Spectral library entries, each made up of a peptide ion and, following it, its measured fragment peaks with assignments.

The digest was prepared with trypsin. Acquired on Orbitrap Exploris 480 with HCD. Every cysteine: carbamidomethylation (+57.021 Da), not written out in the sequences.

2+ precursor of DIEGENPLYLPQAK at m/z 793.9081
120.080	253	?
126.588	60	?
129.065	80	?
129.102	269	y1-H2O+
130.065	76	?
136.075	344	immonium Y
147.112	163	y1+
155.081	85	?
157.133	84	?
159.091	90	?
170.806	65	?
171.114	126	?
173.129	80	?
175.118	310	?
183.149	79	?
185.129	112	?
185.164	79	?
187.071	106	?
187.143	76	?
197.128	87	?
200.139	82	y2-H2O+
201.123	688	a2+
211.144	79	?
215.137	73	?
218.149	87	y2+
226.118	180	?
226.540	999	?
226.571	263	?
227.176	78	?
228.134	108	?
229.118	198	b2+
242.150	74	?
244.134	85	?
272.168	67	?
374.204	69	int PLY
415.185	72	b4+
443.260	623	y4+
556.338	180	y5+
581.294	70	?
628.320	85	?
637.309	80	?
661.827	85	?
689.315	68	?
714.779	70	?
719.404	165	y6+
776.416	80	?
858.450	91	?
929.549	380	y8+
930.534	92	?
1043.570	95	y9+
1229.638	100	y11+
1331.631	79	?
Probability: 99%

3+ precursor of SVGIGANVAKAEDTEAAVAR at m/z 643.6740
120.080	392	?
129.066	132	?
129.102	630	?
136.075	384	?
143.081	83	?
143.117	315	?
147.113	223	?
155.081	84	?
157.134	96	?
159.077	86	?
159.112	999	a2+
171.113	110	?
173.128	118	?
175.118	492	y1+
185.165	209	?
186.087	168	?
186.124	113	?
187.107	264	b2+
187.144	122	?
199.180	151	?
200.103	97	?
200.140	74	?
201.122	143	?
207.113	113	?
213.160	117	?
215.138	104	?
226.117	122	b3-H2O+
226.531	323	?
226.562	750	?
228.133	163	int GIG
240.132	75	?
243.108	89	int GAN
244.129	234	b3+
256.166	83	?
314.179	92	?
342.179	118	int GANV
573.374	90	?
616.339	81	y6+
634.846	90	?
635.339	143	?
645.349	237	?
717.376	105	y7+
718.364	81	?
732.397	78	?
759.408	86	?
768.399	77	?
786.902	299	y16++
791.410	88	?
821.420	96	?
831.438	80	?
832.418	165	y8+
847.442	82	?
871.954	267	y18++
872.454	389	y18++ 13C
915.482	83	?
933.477	100	?
937.427	82	?
961.452	98	y9+
1032.484	317	y10+
1060.526	83	?
1073.559	155	?
1155.618	94	?
1160.595	161	y11+
1231.626	190	y12+
Probability: 99%

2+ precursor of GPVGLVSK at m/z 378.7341
120.080	392	?
127.086	996	a2+
127.098	37	?
129.102	405	y1-H2O+
130.086	137	y1-NH3+
136.075	273	?
143.117	148	int GL-CO
147.112	252	y1+
155.065	40	?
155.081	999	b2+
157.132	115	?
158.092	98	?
169.133	123	int PV-CO
171.112	125	int GL
173.128	63	?
175.118	417	?
183.113	64	?
185.164	105	int LV-CO
187.106	48	int VS
189.086	37	?
197.129	70	int PV
199.107	34	?
199.181	75	?
200.138	37	?
201.123	97	?
213.159	44	int LV
214.144	50	?
216.134	95	y2-H2O+
225.160	33	?
226.155	87	a3+
226.550	298	?
234.144	554	y2+
254.150	73	b3+
255.145	36	?
270.180	274	int VGL
272.171	185	?
288.204	36	?
294.180	45	?
304.159	40	?
311.173	33	b4+
333.212	139	y3+
339.200	42	?
341.255	41	?
344.172	31	?
348.153	34	?
350.221	194	y7++
357.213	53	int GLVS
370.224	46	?
416.262	37	?
430.277	32	?
446.300	54	y4+
456.287	31	?
503.317	557	y5+
515.328	31	?
517.311	46	?
527.327	58	?
529.340	74	?
544.318	32	?
545.311	33	?
559.343	33	?
573.337	62	?
602.385	366	y6+
644.375	60	?
657.397	42	?
Probability: 99%

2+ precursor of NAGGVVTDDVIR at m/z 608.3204
120.080	605	?
129.102	791	?
130.086	102	?
136.075	400	?
141.065	165	?
141.102	125	?
143.118	186	?
147.113	339	?
157.133	221	?
158.092	471	a2+
169.061	106	b2-NH3+
169.098	151	?
169.133	163	?
171.112	166	?
173.092	165	?
173.128	214	?
175.119	830	y1+
183.113	155	?
185.129	146	?
186.086	558	b2+
187.144	110	?
197.128	128	?
199.181	128	?
200.139	190	?
201.122	181	?
215.138	144	?
217.080	105	?
221.084	175	?
225.041	195	?
226.544	999	?
226.574	105	?
228.134	194	?
235.144	110	?
239.094	238	?
243.107	108	b3+
244.091	115	?
244.164	143	?
255.111	106	?
258.143	108	?
288.201	102	y2+
300.128	210	b4+
387.268	126	y3+
502.294	126	y4+
599.811	104	p-NH3++
617.322	126	y5+
640.298	115	?
688.326	128	?
718.372	465	y6+
754.371	127	?
760.450	152	?
774.425	108	?
775.391	114	?
787.423	102	?
788.398	132	?
817.441	632	y7+
874.435	101	?
884.466	99	?
901.471	124	?
973.516	191	y9+
988.502	116	?
1000.539	121	?
1029.549	101	?
1030.547	625	y10+
1111.565	108	?
Probability: 99%

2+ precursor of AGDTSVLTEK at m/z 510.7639
120.081	552	?
129.065	556	b2+
129.102	979	y1-H2O+
130.086	200	y1-NH3+
136.075	935	?
141.066	125	?
141.102	181	?
143.118	472	?
147.112	431	y1+
157.097	275	?
157.132	257	?
169.097	133	?
171.112	444	?
172.107	116	?
175.119	690	?
185.093	140	?
185.128	155	?
187.144	167	?
189.087	137	?
192.483	91	?
197.128	122	?
201.122	205	?
206.725	88	?
207.111	89	?
215.139	133	?
217.081	248	?
223.107	100	?
226.542	999	?
228.133	122	?
229.119	95	?
232.140	133	?
239.112	134	?
240.135	142	?
243.665	101	?
244.092	184	b3+
246.155	108	?
251.150	92	?
272.166	134	?
377.202	306	y3+
414.727	111	?
490.288	212	y4+
503.257	170	?
589.358	129	y5+
602.322	271	?
676.382	295	y6+
689.357	540	?
722.339	99	?
777.425	207	y7+
793.377	123	?
852.412	683	?
892.457	175	y8+
905.444	106	?
921.438	187	?
923.459	349	?
931.469	108	y9-H2O+
949.475	193	y9+
Probability: 99%